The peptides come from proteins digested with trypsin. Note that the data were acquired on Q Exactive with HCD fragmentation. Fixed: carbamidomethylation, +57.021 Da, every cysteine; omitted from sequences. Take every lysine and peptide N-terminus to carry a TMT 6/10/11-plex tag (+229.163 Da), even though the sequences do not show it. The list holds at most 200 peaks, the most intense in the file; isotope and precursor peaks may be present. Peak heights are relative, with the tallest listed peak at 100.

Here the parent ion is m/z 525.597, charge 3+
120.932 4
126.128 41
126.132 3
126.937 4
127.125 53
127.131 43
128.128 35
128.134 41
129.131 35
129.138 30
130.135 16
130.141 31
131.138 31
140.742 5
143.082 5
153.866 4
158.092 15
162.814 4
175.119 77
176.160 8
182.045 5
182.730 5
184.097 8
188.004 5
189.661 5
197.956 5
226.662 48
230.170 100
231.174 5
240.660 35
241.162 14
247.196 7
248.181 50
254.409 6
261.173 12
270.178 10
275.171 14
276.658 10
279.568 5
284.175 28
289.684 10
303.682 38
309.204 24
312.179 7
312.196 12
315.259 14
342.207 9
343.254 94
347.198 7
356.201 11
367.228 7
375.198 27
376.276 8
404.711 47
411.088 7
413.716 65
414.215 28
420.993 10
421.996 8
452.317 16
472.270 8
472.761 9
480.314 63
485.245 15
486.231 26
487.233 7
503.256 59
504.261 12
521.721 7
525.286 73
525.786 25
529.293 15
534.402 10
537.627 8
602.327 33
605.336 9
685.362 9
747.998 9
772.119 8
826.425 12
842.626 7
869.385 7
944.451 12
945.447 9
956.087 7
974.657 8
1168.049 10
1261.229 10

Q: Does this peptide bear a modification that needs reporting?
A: Yes. The peptide carries the following: oxidation on M7.

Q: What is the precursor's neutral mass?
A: Mass (neutral) 1573.769 Da, computed as (m/z − 1.00728) × 3.

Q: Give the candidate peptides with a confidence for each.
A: LHSGSDM[Oxidation]VQAER, 99%

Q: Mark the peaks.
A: reporter ion at 126.13; reporter ion at 126.13; reporter ion at 127.13; reporter ion at 127.13; reporter ion at 128.13; reporter ion at 128.13; reporter ion at 129.13; reporter ion at 129.14; reporter ion at 130.14; reporter ion at 130.14; reporter ion at 131.14; y1-NH3 at 158.09; y1 at 175.12; tag ion at 230.17; tag ion iso1 at 231.17; b2++ at 240.66; b2++ iso1 at 241.16; b3-H2O++ at 275.17; b3++ at 284.18; b4-H2O++ at 303.68; a1 at 315.26; b1 at 343.25; b5-H2O++ at 347.20; b5++ at 356.20; y3 at 375.20; b6-H2O++ at 404.71; b6++ at 413.72; b6++ iso1 at 414.22; a2 at 452.32; b2 at 480.31; y4-H2O at 485.25; y4-NH3 at 486.23; y4-NH3 iso1 at 487.23; y4 at 503.26; y4 iso1 at 504.26; y5 at 602.33; y6-CH4SO at 685.36; b6 at 826.43

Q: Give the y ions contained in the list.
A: y1, y3, y4 and y5.

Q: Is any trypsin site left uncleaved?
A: It has none.

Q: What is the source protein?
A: Complement C3 (C3, P01024), residues 332 to 343.

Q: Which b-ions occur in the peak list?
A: b1, b2, b3, b5 and b6.